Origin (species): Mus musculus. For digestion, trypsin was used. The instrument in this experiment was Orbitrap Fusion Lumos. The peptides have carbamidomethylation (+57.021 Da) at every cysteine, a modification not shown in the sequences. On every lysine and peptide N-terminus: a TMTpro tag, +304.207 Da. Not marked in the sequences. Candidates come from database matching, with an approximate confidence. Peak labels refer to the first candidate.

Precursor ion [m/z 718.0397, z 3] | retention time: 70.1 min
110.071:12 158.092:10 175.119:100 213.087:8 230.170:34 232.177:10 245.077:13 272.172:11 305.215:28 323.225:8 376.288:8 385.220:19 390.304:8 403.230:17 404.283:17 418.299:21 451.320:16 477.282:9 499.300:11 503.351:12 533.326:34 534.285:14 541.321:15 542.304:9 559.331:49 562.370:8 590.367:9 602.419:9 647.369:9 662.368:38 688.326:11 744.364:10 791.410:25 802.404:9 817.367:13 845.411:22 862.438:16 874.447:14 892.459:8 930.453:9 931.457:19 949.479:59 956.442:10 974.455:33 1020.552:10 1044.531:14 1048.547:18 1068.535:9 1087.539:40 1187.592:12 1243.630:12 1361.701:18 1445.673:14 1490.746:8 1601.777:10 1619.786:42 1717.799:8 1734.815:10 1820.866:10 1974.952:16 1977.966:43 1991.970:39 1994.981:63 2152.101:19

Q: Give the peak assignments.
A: 175.119 (y1 +R) | 403.230 (y3 +LD) | 559.331 (y4 +R) | 862.438 (y7 +TSD) | 1361.701 (y12) | 1490.746 (y13 +E) | 1619.786 (y14 +E) | 1734.815 (y15 +D) | 418.299 (b1 +I) | 533.326 (b2 +D) | 662.368 (b3 +E) | 791.410 (b4 +E) | 892.459 (b5 +T) | 949.479 (b6 +G) | 1048.547 (b7 +V) | 158.092 (y1-NH3) | 385.220 (y3-H2O) | 541.321 (y4-H2O) | 542.304 (y4-NH3) | 744.364 (y6-NH3) | 845.411 (y7-NH3) | 974.455 (y8-NH3) | 1087.539 (y9-NH3) | 1243.630 (y11-NH3) | 1601.777 (y14-H2O) | 1717.799 (y15-NH3) | 874.447 (b5-H2O) | 390.304 (a1) | 1020.552 (a7) | 2152.101 (precursor) | 245.077 (internal DE) | 305.215 (tag ion)

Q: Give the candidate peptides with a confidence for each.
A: IDEETGVIETSDRLDR
Confidence in the match: 0.99